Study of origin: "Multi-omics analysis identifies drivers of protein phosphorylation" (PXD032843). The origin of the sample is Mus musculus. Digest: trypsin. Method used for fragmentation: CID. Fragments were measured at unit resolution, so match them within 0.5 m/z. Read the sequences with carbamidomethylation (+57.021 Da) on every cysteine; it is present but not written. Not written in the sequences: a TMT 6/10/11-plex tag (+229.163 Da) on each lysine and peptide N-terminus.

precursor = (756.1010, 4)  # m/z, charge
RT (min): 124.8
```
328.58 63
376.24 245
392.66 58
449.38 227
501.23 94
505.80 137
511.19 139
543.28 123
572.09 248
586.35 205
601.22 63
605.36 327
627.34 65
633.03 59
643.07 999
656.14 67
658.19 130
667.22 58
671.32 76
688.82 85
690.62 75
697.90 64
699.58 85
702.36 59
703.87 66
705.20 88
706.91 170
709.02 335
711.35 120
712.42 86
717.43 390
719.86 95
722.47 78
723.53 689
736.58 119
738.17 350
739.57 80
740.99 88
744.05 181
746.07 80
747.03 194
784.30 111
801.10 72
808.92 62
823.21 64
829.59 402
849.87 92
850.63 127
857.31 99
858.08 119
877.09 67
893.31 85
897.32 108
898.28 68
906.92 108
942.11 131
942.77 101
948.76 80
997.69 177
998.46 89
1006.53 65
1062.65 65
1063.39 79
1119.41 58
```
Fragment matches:
ion	m/z
b4	543.28
y5-H2O	586.35
y15^3 or b10^2	605.36
y18^3	709.02
b6	784.30
y14^2	850.63
y15-H3PO4^2	858.08
y15^2	906.92
y16^2	942.77
y19^2	1119.41
Sequence: GAANLQLIQALSDSEEEHDS[Phospho]AWDGR (tentative, 40%) or GAANLQLIQALSDS[Phospho]EEEHDSAWDGR (speculative, 25%) or GAANLQLIQALS[Phospho]DSEEEHDSAWDGR (speculative, 25%)
Protein match: DDB1- and CUL4-associated factor 11 (Dcaf11, Q91VU6)
Precursor neutral mass: 3020.375 Da